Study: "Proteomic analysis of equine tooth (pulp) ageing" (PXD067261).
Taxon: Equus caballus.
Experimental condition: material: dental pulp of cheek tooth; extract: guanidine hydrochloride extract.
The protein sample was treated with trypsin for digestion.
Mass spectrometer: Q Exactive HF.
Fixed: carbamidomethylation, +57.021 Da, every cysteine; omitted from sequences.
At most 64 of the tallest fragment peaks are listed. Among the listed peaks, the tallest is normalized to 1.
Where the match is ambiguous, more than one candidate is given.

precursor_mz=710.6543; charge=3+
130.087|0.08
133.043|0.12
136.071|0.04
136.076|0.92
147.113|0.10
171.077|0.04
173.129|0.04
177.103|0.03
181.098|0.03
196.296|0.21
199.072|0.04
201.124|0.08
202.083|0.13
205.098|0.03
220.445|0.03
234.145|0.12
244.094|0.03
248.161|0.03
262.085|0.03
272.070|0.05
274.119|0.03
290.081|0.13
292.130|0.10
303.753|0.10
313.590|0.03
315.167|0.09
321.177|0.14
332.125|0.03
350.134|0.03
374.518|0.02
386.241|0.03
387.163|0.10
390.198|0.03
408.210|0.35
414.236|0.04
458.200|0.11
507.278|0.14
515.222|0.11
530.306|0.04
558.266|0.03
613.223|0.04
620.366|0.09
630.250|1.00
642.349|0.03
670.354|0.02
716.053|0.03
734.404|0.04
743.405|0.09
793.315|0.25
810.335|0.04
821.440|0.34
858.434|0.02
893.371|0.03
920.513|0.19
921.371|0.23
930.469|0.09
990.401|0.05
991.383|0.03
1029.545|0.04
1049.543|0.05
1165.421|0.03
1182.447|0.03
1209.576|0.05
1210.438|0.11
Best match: RDDAGDYQCEVSNLVSSSK
Probability: 0.99
Mods: only the fixed ones
Precursor error: +3.7 ppm
Share of listed intensity explained: 80%
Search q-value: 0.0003
Residues whose order the peaks leave open: R1-D3
Peak assignments:
y1 147.11
y2 234.15
y3 321.18
y4 408.21
y5 507.28
y6 620.37
y7 734.40
y8 821.44
y9 920.51
y10 1049.54
y11 1209.58
b3 387.16
b4 458.20
b5 515.22
b6 630.25
b7 793.32
b8 921.37
b10 1210.44
y1-17 130.09
y4-18 390.20
b6-17 613.22
a8 893.37
a10 1182.45
int SN 202.08
int DAG 244.09
int CE-28 262.09
int CE-18 272.07
int CE 290.08
int YQ 292.13
int SNL 315.17
int VSNL 414.24
imm(C(cam)) 133.04
imm(Y) 136.08